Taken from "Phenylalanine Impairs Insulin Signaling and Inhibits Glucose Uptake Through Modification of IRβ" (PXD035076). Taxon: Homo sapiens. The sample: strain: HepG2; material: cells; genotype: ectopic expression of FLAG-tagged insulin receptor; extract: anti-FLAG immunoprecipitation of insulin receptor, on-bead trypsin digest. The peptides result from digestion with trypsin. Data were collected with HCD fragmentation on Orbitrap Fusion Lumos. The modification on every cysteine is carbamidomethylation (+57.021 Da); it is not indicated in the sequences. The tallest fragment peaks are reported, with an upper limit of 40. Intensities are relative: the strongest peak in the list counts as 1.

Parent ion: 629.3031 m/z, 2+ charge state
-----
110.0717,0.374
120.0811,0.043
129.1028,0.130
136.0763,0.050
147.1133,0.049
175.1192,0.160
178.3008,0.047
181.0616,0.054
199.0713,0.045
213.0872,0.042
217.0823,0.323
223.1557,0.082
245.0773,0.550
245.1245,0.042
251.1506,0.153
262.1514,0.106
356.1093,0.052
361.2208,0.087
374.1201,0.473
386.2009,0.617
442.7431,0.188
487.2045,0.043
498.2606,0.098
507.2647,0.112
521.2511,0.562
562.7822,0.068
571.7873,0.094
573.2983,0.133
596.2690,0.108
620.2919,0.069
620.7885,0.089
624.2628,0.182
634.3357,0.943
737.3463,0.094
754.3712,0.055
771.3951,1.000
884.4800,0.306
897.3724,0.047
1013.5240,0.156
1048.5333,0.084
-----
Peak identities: y1 = 175.1192, y2 = 262.1514, y3 = 361.2208, y4 = 521.2511, y5 = 634.3357, y6 = 771.3951, y6++ = 386.2009, y7 = 884.4800, y7++ = 442.7431, y8 = 1013.5240, y8++ = 507.2647, y9++ = 571.7873, b2 = 245.0773, b3 = 374.1201, b4 = 487.2045, b5 = 624.2628, b6 = 737.3463, b7 = 897.3724, y2-NH3 = 245.1245, y6-NH3 = 754.3712, y8-H2O++ = 498.2606, y9-H2O++ = 562.7822, b3-H2O = 356.1093, a2 = 217.0823, a5 = 596.2690, p-H2O++ = 620.2919, p-NH3++ = 620.7885, internal-LH-CO = 223.1557, internal-LH = 251.1506, imm H = 110.0717
Rank 1: DEELHLCVSR
Confidence: 99%
Mods: only the fixed ones
Calculated mass: 1256.5819 Da
Error: +7.7 ppm
Explained intensity: 91%
Cleavages seen: 9 of 9
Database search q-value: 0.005
Protein match: Insulin receptor (INSR, P06213)
Taxon: Homo sapiens
Precursor neutral mass: 1256.592 Da
Order taken from the database: none